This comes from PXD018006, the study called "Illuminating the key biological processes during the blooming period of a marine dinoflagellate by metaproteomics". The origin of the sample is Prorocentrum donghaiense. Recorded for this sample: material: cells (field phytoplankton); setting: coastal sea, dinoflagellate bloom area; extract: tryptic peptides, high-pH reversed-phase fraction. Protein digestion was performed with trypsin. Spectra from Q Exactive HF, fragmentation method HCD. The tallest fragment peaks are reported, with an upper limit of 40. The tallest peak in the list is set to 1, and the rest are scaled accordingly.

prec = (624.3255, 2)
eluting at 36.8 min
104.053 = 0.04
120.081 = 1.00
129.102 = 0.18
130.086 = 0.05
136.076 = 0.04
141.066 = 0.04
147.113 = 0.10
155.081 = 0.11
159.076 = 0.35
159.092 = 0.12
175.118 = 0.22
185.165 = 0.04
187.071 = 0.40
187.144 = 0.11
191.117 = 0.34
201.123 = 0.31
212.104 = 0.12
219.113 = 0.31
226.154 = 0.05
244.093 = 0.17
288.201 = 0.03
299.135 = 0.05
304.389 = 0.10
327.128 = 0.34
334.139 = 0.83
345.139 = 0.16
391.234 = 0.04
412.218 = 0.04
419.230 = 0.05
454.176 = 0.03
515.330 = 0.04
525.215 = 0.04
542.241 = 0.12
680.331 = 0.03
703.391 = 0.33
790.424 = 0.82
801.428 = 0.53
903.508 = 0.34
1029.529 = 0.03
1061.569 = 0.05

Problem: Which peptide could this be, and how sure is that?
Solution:
1. DAGTISGMNILR (confidence 99%)

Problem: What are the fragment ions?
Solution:
  175.12 y1
  288.20 y2
  515.33 y4
  703.39 y6
  790.42 y7
  903.51 y8
  1061.57 y10
  187.07 b2
  244.09 b3
  345.14 b4
  327.13 b4-H2O
  159.08 a2
  201.12 int IS
  104.05 M immonium